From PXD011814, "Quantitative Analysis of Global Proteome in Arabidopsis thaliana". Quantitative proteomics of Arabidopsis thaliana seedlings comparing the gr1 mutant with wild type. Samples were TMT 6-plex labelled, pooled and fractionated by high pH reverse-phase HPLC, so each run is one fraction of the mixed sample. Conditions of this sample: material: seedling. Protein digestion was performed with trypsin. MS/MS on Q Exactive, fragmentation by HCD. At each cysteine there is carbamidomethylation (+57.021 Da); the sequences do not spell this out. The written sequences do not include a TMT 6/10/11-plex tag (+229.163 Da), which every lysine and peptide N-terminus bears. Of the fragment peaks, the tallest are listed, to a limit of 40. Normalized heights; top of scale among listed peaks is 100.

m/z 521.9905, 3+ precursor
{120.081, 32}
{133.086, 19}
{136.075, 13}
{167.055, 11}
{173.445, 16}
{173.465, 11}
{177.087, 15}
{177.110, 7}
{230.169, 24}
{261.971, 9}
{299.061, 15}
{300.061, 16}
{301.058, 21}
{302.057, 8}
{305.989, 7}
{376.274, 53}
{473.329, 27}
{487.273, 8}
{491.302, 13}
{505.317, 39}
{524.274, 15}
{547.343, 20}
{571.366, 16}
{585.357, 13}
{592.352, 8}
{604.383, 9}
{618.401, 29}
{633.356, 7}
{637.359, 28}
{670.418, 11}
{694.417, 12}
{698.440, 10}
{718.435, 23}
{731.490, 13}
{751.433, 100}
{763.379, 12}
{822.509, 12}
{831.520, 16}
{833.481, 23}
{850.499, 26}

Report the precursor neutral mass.
In daltons, 1562.950, from (m/z − 1.00728) × 3.

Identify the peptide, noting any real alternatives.
FM[Oxidation]LPVLLEK - 0.99

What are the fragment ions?
  120.081 F immonium
  230.169 tag ion
  376.274 y1
  505.317 y2
  524.274 b2
  585.357 y8-H2O^2
  618.401 y3
  637.359 b3
  731.490 y4
  833.481 b5

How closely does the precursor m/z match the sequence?
The calculated m/z equals 521.9910; accordingly, the error equals -1.0 ppm.